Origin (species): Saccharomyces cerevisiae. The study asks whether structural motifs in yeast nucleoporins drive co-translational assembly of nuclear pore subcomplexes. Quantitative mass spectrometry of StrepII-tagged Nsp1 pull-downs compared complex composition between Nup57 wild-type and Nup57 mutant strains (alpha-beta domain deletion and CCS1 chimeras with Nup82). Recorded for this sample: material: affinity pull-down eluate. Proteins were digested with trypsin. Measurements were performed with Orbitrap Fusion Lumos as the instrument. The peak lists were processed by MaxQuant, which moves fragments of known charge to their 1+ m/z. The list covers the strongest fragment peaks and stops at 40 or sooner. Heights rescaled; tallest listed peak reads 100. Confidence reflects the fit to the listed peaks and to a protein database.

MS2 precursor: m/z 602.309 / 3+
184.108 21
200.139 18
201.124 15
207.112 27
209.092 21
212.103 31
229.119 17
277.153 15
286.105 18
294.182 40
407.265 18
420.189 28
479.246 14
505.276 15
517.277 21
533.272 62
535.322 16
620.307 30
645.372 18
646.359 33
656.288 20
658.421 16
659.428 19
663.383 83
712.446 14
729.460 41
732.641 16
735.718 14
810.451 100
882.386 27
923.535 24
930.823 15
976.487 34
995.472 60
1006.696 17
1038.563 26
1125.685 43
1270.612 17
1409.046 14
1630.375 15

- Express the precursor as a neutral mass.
  First m/z − 1.00728, then × 3: 1803.905 Da.

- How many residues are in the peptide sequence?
  It has 15 residues.

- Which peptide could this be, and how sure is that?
  EPPNLSEDLFQQLFK
Reliability: 99%
Close rivals: n/a

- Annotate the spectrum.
  810.451: y6 | 663.383: y5 | 533.272: b5-H2O | 995.472: b9 | 294.182: y2 | 646.359: y5-NH3 | 212.103: internal PN | 620.307: b6-H2O | 420.189: b4-H2O | 882.386: b8 | 1038.563: y8 | 923.535: y7 | 517.277: internal LFQQ | 184.108: internal PN-CO | 209.092: b2-H2O | 656.288: internal PNLSED | 407.265: y3 | 229.119: internal DL | 535.322: y4 | 277.153: y2-NH3 | 201.124: internal LS